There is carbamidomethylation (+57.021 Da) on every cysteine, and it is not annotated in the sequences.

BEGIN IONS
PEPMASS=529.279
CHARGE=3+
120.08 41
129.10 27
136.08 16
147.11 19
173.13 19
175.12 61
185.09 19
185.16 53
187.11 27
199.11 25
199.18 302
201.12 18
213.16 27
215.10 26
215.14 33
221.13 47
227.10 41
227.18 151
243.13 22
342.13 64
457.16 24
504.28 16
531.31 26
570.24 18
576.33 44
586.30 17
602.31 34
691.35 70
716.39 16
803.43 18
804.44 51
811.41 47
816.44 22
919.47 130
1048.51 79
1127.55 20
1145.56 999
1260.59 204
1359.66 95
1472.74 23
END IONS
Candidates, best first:
1. LLVDPEDIDCLKR [firm, 99%]
Modified residues: only the fixed ones; Theoretical neutral mass: 1584.8181 Da; Cleavages seen: 10 of 12; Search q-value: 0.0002; Neutral mass: 1584.815 Da; Order not shown by the fragments: C10-K12
Assignments: y1 (175.12), internal-LV-CO (185.16), internal-VD-CO (187.11), internal-PE-CO (199.11), a2 (199.18), internal-LV (213.16), internal-VD (215.10), internal-PE (227.10), b2 (227.18), internal-DPE (342.13), internal-DPED (457.16), internal-PEDID (570.24), y4 (576.33), y5 (691.35), y6 (804.44), y7 (919.47), y8 (1048.51), y9-H2O (1127.55), y9 (1145.56), y10 (1260.59), y11 (1359.66), y12 (1472.74)

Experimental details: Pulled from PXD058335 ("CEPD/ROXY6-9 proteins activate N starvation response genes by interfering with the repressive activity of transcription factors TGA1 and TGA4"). The sample material stems from Arabidopsis thaliana. Sample conditions: strain: Col-0; material: root; treatment: biotin 150 µM, 1 h; extract: streptavidin pull-down of biotinylated proteins. Protease used: trypsin. The experiment used Q Exactive HF as its mass spectrometer. Multiply charged fragments may be listed at their singly charged m/z, since the data were charge-deconvoluted.